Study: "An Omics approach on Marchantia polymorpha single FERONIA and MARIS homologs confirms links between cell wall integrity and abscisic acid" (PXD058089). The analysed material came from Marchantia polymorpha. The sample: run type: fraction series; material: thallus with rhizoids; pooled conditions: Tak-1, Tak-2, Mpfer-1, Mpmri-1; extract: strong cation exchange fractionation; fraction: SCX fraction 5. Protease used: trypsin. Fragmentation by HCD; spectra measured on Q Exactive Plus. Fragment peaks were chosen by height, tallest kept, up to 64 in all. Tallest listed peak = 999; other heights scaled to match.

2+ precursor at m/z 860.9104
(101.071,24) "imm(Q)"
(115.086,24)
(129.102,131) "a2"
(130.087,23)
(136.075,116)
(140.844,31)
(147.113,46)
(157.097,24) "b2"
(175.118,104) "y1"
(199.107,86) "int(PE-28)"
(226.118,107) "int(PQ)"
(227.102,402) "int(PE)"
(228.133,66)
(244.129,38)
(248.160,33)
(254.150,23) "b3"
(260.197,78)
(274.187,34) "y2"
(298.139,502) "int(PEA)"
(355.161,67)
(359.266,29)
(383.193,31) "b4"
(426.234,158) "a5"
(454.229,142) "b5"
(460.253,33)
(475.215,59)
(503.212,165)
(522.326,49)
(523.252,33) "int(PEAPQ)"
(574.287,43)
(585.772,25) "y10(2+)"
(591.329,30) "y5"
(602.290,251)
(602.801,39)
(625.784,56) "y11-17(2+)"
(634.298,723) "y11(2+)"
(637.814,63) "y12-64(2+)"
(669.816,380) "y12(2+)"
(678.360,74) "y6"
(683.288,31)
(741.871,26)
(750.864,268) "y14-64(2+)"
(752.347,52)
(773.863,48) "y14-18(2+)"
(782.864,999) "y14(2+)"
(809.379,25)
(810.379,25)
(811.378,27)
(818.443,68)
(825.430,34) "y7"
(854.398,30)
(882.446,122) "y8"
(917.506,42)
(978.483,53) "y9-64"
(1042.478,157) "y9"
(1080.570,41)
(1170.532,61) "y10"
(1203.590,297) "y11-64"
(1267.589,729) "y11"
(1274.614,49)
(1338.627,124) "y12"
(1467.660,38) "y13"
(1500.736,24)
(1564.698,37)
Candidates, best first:
1. GVPEAPQC(cam)GFSAM(ox)VVR, probability 99%
Elemental formula: C73H117N21O23S2; Matched intensity: 78%; Bonds covered: 12 of 15; Residues the ladder does not order: G1-V2, A12-V14